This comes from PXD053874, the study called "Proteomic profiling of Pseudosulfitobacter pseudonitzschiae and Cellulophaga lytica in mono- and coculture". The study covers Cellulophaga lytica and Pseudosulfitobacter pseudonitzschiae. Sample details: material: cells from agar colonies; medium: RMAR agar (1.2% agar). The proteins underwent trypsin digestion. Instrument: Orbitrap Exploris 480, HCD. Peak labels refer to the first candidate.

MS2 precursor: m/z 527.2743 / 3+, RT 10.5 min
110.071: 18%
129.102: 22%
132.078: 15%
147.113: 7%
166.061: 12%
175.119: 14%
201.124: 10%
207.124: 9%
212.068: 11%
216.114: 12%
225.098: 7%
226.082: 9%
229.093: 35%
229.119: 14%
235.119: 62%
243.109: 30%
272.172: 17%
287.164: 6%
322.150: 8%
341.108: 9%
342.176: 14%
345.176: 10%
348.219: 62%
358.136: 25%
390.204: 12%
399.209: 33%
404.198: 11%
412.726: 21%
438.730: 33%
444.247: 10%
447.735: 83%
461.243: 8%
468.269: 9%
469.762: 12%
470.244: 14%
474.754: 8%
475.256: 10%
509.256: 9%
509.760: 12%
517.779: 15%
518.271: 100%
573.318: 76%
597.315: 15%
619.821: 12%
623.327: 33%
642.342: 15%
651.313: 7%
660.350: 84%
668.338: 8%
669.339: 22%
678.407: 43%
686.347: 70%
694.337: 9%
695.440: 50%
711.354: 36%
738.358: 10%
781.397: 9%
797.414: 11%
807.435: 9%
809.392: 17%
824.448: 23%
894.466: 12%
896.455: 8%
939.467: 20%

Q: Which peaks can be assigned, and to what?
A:
175.119 y(1)
573.318 y(5)
287.164 y(5)++
660.350 y(6)
797.414 y(7)
399.209 y(7)++
894.466 y(8)
447.735 y(8)++
619.821 y(11)++
243.109 b(2)
342.176 b(3)
686.347 b(6)
642.342 y(6)-H2O
390.204 y(7)-H2O++
438.730 y(8)-H2O++
225.098 b(2)-H2O
226.082 b(2)-NH3
668.338 b(6)-H2O
694.337 b(13)-H2O++
322.150 internal PHS
345.176 internal KTD
444.247 internal VKTD
110.071 Imm-H

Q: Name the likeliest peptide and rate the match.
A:
1. NQVKTDPHSPGMIR - 0.99

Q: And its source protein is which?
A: Endothelin-converting enzyme 1 (Celly_1578, F0RA58, Cellulophaga lytica), residues 647 to 660.

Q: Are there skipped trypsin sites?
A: 1 in total, after K4.

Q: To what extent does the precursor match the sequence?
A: Error +4.7 ppm vs. calculated m/z 527.2718.